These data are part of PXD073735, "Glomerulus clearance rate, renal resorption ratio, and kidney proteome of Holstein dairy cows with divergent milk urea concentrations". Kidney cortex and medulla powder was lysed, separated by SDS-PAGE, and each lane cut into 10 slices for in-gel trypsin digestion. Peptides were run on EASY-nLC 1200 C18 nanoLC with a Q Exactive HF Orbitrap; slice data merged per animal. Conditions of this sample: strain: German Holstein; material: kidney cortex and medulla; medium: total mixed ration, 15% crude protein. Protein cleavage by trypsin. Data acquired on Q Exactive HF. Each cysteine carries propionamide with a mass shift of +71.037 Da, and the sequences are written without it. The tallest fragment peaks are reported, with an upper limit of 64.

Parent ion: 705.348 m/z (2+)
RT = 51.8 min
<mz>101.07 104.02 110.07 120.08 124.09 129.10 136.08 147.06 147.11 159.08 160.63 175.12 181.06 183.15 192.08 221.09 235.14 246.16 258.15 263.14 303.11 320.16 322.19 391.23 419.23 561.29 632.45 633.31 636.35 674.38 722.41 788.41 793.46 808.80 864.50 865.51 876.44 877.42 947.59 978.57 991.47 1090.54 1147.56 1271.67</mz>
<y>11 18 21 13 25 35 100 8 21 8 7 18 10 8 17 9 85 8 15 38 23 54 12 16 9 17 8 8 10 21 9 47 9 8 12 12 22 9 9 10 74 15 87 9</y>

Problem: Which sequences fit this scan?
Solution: VYGVDSDLSEVAR
Probability: 0.99

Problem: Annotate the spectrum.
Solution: 136.08 (imm Y); 175.12 (y1); 221.09 (internal YG); 235.14 (a2); 246.16 (y2); 263.14 (b2); 320.16 (b3); 391.23 (a4); 419.23 (b4); 561.29 (y5); 674.38 (y6); 876.44 (y8); 991.47 (y9); 1090.54 (y10); 1147.56 (y11)